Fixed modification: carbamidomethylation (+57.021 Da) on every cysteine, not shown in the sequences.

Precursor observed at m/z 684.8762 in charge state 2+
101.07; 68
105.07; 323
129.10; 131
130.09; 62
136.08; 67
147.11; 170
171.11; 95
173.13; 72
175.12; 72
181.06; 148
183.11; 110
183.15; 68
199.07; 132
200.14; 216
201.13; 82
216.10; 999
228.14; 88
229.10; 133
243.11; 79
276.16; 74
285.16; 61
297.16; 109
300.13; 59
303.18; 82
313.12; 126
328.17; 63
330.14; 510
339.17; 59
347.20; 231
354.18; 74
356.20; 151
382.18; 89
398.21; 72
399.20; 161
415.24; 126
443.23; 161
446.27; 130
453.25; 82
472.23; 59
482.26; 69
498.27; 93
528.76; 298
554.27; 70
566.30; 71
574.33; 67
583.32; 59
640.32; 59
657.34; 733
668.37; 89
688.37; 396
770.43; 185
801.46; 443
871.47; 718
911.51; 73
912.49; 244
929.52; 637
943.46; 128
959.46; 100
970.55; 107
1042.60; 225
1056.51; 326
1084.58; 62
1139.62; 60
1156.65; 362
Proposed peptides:
- VANNVTLPAGEQR - 99%
Modifications: none | Mass error: +16.1 ppm | Intensity explained: 23% | Cleavages seen: 8 of 12 | Source protein: Lamina-associated polypeptide 2, isoform alpha (TMPO, P42166) | Location: 21-33 | Organism: Homo sapiens | Stretches of unproven order: V1-A2, P8-E11
Labelled peaks:
101.07; 68 "Imm-Q"
105.07; 323 "?"
129.10; 131 "?"
130.09; 62 "?"
136.08; 67 "?"
147.11; 170 "?"
171.11; 95 "b2"
173.13; 72 "?"
175.12; 72 "y1"
181.06; 148 "?"
183.11; 110 "?"
183.15; 68 "?"
199.07; 132 "?"
200.14; 216 "?"
201.13; 82 "?"
216.10; 999 "?"
228.14; 88 "?"
229.10; 133 "?"
243.11; 79 "?"
276.16; 74 "?"
285.16; 61 "b3"
297.16; 109 "?"
300.13; 59 "?"
303.18; 82 "y2"
313.12; 126 "?"
328.17; 63 "internal NNV"
330.14; 510 "?"
339.17; 59 "?"
347.20; 231 "?"
354.18; 74 "?"
356.20; 151 "?"
382.18; 89 "b4-NH3"
398.21; 72 "?"
399.20; 161 "b4"
415.24; 126 "?"
443.23; 161 "?"
446.27; 130 "?"
453.25; 82 "?"
472.23; 59 "?"
482.26; 69 "?"
498.27; 93 "b5"
528.76; 298 "?"
554.27; 70 "?"
566.30; 71 "?"
574.33; 67 "?"
583.32; 59 "?"
640.32; 59 "?"
657.34; 733 "y6"
668.37; 89 "?"
688.37; 396 "?"
770.43; 185 "y7"
801.46; 443 "?"
871.47; 718 "y8"
911.51; 73 "?"
912.49; 244 "?"
929.52; 637 "?"
943.46; 128 "?"
959.46; 100 "?"
970.55; 107 "y9"
1042.60; 225 "?"
1056.51; 326 "?"
1084.58; 62 "y10"
1139.62; 60 "?"
1156.65; 362 "?"

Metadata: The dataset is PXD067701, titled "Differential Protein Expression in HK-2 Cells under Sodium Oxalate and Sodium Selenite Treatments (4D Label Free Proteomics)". Sample origin: Homo sapiens. Experimental condition: strain: HK-2; material: cells; treatment: sodium oxalate. The digest was prepared with trypsin. Which instrument and fragmentation? Q Exactive and HCD.